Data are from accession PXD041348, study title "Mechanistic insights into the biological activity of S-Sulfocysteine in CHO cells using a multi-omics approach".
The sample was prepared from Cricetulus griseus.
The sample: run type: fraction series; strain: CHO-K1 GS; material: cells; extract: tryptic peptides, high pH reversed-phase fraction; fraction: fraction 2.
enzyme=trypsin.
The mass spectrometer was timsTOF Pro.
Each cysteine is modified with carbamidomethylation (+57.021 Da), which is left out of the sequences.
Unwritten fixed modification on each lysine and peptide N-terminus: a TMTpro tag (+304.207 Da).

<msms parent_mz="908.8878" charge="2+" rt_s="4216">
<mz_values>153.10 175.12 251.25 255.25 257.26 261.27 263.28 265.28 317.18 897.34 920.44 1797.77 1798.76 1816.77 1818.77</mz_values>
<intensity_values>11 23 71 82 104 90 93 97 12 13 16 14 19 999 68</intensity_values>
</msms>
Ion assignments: 175.12 [y1]; 897.34 [y7]; 920.44 [b5]; 1816.77 [p]
Proposed peptides:
1. EGQWDCSSCPMR, low
Measured neutral mass: 1815.761 Da